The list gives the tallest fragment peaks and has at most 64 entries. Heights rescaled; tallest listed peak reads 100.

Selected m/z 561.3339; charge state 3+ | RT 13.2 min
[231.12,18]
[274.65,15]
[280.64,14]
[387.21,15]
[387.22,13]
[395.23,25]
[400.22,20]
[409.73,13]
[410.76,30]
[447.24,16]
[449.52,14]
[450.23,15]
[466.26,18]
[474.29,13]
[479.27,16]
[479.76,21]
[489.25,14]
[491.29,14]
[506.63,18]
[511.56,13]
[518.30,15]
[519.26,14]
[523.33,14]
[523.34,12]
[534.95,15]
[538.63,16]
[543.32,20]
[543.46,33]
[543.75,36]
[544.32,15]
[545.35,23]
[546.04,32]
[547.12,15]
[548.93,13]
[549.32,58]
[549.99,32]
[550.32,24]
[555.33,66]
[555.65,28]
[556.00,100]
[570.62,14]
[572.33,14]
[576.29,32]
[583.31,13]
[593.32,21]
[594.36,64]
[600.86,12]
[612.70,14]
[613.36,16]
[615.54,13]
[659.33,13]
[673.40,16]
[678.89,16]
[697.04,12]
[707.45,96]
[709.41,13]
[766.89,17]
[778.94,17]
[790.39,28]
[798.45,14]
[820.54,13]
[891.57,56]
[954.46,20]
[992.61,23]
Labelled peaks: 395.23 y3, 523.33 y4, 594.36 y5, 707.45 y6, 820.54 y7, 410.76 y7^2, 891.57 y8, 992.61 y9, 545.35 y10^2, 593.32 b5, 600.86 y11-NH3^2, 447.24 b4-H2O, 576.29 b5-NH3, 387.21 b7-H2O^2, 479.27 b9-H2O^2, 479.76 b9-NH3^2, 555.33 parent-H2O^3, 555.65 parent-NH3^3
Assignment: QAKHQPTAIIAKTFK (confident)
Monoisotopic mass: 1680.9675 Da
Bond coverage: 8 of 14
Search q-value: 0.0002
Source protein: Transketolase (Tkt, P40142)
Protein positions: 230-244
Neutral mass: 1680.980 Da

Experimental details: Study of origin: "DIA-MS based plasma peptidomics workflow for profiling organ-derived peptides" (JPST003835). The sample analysed here came from Mus musculus. Sample conditions: material: liver; extract: endogenous peptide extract. No protease was added before measurement. The instrument used was timsTOF HT.